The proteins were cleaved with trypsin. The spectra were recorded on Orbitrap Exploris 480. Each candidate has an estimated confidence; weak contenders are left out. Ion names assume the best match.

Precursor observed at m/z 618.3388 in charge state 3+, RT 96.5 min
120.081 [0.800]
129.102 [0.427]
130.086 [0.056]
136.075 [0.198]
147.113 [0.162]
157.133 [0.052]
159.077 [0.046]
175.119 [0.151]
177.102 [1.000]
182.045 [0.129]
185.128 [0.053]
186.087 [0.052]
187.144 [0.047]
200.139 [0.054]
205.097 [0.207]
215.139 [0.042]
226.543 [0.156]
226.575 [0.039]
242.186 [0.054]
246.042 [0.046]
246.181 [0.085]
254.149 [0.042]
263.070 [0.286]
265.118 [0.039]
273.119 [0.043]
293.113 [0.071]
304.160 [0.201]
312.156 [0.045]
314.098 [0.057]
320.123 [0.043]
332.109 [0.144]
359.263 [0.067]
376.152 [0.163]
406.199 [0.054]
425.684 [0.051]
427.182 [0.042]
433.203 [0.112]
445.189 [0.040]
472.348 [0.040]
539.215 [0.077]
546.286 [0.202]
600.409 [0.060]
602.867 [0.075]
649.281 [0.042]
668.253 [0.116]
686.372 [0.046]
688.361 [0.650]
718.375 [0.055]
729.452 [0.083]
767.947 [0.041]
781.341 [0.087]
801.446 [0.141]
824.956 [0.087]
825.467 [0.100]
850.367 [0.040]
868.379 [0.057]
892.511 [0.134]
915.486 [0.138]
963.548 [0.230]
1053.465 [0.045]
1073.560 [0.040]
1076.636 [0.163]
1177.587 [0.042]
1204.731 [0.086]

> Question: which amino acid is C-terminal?
Lysine, i.e. K.

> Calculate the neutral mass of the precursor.
Result 1851.995 Da; calc: (m/z − 1.00728) × 3.

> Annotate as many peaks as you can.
{"a2": 177.102, "immonium F": 120.081, "y1-H2O": 129.102, "y8": 963.548, "b2": 205.097, "immonium Y": 136.075, "y9": 1076.636, "y1": 147.113, "int. DDT": 332.109, "y7": 892.511, "y14^2": 824.956, "y10": 1204.731, "y2": 246.181, "y6": 729.452, "y10^2": 602.867, "int. YE": 293.113, "y3": 359.263, "y5": 600.409, "int. DDT-H2O": 314.098, "y1-NH3": 130.086, "int. IK": 242.186, "int. IA": 185.128, "int. IA-CO": 157.133, "int. TI-CO": 187.144, "b3": 320.123, "int. TI": 215.139, "b6": 649.281, "int. DDTI": 445.189, "y4": 472.348, "int. YE-CO": 265.118}

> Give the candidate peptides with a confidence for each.
* GFDDTIKIAYEQLLVK: 99%
Probable second peptide in the scan: DM(ox)LYELSANLAALEER/3 at m/z 618.64, with y1 175.119, b2 263.070, y2 304.160, b3 376.152, y3 433.203, b4 539.215, y4 546.286, y6 688.361, b6 781.341, y7 801.446, b7 868.379, y8 915.486, y10 1073.560